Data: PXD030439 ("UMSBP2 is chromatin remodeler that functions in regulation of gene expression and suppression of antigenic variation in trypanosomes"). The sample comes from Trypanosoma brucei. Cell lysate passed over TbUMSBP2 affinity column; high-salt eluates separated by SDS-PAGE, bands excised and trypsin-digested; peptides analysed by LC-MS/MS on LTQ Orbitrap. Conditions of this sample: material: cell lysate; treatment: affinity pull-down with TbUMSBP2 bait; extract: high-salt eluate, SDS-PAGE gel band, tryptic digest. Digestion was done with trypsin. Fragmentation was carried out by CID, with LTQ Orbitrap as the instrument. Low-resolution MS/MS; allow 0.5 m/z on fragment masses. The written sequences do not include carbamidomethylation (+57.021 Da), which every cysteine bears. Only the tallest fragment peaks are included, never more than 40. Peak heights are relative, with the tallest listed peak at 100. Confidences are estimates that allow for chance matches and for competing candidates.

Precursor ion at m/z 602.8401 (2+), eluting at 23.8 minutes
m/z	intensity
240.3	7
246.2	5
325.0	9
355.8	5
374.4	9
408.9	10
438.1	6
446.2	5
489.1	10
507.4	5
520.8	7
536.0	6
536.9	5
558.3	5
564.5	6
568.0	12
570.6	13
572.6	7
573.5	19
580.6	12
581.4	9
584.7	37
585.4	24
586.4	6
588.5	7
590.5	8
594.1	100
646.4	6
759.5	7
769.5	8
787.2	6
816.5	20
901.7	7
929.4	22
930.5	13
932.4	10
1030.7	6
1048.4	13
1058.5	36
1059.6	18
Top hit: RPYTAGLGLEK (confidence 0.99)
Modified residues: none | Cleavages seen: 6 of 10 | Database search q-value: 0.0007 | Protein match: Dihydrolipoyl dehydrogenase (Q04933) | Precursor neutral mass: 1203.666 Da | Order taken from the database: P2-G6
Assigned peaks: y4 at 446.2; y10 at 1048.4; b6 at 646.4; b7 +L at 759.5; b8 +G at 816.5; b8²⁺ at 408.9; b9 +L at 929.4; b10 +E at 1058.5; precursor-H2O²⁺ at 594.1; b9 M+1 at 930.5; b10 M+1 at 1059.6